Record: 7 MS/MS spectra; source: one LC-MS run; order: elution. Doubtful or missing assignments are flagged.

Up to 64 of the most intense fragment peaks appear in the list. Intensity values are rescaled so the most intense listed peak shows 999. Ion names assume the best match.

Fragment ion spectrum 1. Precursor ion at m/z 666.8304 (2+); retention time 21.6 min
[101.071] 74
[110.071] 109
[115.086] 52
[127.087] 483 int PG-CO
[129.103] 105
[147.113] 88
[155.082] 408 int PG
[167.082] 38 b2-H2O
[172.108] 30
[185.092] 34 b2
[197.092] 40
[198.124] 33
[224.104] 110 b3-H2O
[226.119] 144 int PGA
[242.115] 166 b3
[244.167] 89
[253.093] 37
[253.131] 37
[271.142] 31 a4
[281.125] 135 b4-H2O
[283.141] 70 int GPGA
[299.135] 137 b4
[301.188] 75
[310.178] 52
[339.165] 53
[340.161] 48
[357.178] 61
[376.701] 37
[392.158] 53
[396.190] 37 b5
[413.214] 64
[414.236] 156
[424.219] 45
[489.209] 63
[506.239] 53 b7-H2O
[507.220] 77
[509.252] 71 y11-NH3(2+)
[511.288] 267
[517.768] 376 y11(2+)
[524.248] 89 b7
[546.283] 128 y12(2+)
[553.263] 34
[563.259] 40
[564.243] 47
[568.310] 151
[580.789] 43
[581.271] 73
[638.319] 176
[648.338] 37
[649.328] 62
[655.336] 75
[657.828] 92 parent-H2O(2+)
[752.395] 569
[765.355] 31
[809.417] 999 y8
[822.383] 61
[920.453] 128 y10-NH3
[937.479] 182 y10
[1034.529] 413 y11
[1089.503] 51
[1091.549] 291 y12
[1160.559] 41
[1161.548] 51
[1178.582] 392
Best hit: SPGGPGASASSSKSR
Estimated confidence: 0.90
Chemical formula: C52H89N19O22
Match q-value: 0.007
Residues whose order the peaks leave open: S1-P2, G6-A7, S8-R15

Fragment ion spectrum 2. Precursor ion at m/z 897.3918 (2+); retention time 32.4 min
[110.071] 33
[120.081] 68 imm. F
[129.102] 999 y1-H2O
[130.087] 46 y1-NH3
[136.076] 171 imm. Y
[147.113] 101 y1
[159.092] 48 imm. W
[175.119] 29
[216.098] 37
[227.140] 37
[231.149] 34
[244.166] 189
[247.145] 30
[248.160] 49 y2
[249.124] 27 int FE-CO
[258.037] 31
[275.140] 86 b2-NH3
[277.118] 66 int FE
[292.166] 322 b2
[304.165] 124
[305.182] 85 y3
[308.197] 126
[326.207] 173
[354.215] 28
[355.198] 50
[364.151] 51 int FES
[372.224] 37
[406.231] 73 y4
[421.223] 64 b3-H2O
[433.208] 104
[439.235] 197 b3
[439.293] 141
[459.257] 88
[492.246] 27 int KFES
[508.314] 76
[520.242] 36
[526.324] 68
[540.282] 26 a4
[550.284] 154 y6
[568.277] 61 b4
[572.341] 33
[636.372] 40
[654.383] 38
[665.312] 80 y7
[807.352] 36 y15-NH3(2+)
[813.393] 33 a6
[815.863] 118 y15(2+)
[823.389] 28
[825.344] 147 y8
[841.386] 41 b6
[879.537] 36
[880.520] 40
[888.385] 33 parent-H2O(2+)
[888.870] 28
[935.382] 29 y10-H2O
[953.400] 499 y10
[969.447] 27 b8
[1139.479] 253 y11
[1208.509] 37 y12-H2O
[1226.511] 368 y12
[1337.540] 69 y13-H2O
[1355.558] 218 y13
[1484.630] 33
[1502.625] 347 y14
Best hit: YKFESWGAC[+57.0215]DGSTGTK
Estimated confidence: 0.99
Chemical formula: C78H112N20O27S
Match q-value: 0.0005
Residues whose order the peaks leave open: G7-A8, G11-S12

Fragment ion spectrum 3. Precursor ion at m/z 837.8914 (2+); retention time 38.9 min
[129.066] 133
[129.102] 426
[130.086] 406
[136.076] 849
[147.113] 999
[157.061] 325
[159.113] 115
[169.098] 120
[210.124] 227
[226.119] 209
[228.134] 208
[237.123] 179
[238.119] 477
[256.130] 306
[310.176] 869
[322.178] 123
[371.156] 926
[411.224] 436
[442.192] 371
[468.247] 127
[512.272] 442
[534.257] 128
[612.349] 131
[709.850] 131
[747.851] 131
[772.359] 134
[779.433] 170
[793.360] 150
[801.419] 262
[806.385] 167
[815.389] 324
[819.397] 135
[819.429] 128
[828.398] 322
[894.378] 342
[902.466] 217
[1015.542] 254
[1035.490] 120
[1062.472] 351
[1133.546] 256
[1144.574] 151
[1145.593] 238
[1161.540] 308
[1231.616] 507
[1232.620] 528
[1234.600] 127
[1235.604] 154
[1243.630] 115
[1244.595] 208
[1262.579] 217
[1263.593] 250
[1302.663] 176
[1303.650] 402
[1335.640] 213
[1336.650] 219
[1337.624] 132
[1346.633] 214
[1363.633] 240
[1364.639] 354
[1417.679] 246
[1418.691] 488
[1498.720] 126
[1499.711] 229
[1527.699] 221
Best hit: none found

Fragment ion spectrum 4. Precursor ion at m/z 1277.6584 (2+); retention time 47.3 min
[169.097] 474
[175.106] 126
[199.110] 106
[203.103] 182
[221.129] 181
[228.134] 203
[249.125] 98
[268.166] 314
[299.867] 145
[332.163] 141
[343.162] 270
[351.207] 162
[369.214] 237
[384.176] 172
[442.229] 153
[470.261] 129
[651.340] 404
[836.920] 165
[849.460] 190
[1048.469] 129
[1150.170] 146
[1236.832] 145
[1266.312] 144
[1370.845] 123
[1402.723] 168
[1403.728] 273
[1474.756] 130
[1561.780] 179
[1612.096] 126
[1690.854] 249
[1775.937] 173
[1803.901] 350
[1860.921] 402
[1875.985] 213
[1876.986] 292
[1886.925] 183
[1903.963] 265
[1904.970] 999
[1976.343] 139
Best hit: unassigned

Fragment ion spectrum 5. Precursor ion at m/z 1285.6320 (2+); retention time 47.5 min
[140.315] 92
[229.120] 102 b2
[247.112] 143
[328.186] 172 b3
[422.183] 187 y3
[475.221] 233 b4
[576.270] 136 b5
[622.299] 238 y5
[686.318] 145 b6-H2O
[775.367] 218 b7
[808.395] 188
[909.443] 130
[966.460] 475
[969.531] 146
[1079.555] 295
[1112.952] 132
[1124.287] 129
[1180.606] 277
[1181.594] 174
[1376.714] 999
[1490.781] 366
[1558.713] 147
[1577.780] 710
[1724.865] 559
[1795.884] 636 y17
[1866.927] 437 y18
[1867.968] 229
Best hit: DIVM[+15.9949]TQAVFSNPVTLGTSASISC[+57.0215]R
Estimated confidence: 0.90
Chemical formula: C108H180N30O38S2
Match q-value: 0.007
Residues whose order the peaks leave open: D1-I2, V8-A19, S20-I21, S22-R24

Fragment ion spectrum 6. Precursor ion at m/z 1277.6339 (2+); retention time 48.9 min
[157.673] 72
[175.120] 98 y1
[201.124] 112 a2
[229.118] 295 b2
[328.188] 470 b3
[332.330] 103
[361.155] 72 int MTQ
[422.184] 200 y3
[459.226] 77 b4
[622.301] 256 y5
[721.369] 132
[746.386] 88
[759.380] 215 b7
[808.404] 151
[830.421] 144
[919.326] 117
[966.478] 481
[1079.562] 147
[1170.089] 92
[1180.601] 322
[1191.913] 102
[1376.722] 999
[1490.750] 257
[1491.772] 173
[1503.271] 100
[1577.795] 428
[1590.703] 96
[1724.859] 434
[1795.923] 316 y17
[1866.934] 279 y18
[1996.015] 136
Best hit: DIVMTQAVFSNPVTLGTSASISC[+57.0215]R
Estimated confidence: 0.90
Chemical formula: C108H180N30O37S2
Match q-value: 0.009
Residues whose order the peaks leave open: D1-I2, T5-Q6, V8-A19, S20-I21, S22-C23

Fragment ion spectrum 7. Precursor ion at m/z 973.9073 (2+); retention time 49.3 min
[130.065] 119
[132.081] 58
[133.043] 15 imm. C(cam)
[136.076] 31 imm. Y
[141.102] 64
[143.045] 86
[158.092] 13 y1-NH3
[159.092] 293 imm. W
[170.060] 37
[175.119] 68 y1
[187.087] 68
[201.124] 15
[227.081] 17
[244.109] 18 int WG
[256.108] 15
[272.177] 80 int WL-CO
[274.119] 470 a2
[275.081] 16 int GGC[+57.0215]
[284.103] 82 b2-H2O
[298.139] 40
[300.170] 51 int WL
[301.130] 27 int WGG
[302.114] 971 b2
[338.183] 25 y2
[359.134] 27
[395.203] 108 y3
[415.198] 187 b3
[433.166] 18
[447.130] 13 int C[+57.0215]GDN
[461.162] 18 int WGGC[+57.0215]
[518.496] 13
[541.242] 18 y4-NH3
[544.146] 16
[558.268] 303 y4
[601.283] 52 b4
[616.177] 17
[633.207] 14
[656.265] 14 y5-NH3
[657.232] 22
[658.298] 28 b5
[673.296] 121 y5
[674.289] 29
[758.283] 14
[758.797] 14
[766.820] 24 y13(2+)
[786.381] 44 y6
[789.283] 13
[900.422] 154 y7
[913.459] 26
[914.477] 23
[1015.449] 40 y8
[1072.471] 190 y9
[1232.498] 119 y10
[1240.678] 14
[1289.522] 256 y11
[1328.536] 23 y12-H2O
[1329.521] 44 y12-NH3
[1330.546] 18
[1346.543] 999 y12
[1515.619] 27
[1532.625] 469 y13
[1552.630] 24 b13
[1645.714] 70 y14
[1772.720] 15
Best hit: DWLWGGC[+57.0215]GDNIDYGYR
Estimated confidence: 0.99
Chemical formula: C87H115N23O27S
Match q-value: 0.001
Residues whose order the peaks leave open: D1-W2

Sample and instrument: This sample is of Rattus norvegicus origin. The protease here was trypsin. Mass spectrometer: LTQ Orbitrap Elite.